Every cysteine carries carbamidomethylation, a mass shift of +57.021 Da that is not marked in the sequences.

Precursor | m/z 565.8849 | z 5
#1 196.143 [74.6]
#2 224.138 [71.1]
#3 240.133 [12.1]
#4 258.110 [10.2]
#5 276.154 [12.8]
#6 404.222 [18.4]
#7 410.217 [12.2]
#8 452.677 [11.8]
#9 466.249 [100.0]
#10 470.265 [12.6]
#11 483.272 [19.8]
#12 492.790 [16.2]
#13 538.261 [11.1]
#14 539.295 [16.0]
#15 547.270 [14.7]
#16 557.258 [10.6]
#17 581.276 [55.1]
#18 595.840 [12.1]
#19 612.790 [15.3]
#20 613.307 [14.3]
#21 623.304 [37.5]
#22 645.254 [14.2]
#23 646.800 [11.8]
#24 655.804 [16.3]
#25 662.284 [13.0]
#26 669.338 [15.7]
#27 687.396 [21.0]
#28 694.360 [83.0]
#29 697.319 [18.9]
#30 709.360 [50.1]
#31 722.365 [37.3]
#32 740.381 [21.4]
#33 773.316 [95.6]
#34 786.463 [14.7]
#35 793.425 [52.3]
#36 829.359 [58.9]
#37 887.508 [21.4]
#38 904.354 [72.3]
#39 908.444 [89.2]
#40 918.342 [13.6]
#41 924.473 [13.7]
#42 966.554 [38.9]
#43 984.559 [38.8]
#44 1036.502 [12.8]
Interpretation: RVEFHAHTNMSTMDALPTVEQLVAK
Est. probability: 0.90
Modifications: none | Molecular formula: C122H197N35O38S2 | Calculated monoisotopic mass: 2824.4000 Da | Error: -4.2 ppm | Share of listed intensity explained: 30% | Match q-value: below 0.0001 | Observed mass: 2824.388 Da | Residues whose order the peaks leave open: R1-H5, H7-T8, N9-S11, T12-D14, A15-L16, E20-K25
Peak identities: 829.359 b14²⁺ | 793.425 y15-NH3²⁺ | 966.554 y9-H2O | 984.559 y9 | 722.365 b6-H2O | 887.508 y8 | 740.381 b6 | 687.396 y6 | 697.319 b12-H2O²⁺ | 655.804 b11²⁺ | 492.790 y9²⁺ | 669.338 b5 | 786.463 y7 | 924.473 y17²⁺ | 646.800 b11-H2O²⁺ | 538.261 b9-NH3²⁺

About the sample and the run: Biological source: Streptococcus mutans serotype C. Sample details: material: cytoplasmic membrane; medium: Terleckyj defined medium; genotype: srtA deletion. The sample was digested using trypsin. What were the spectra measured on? Q Exactive HF.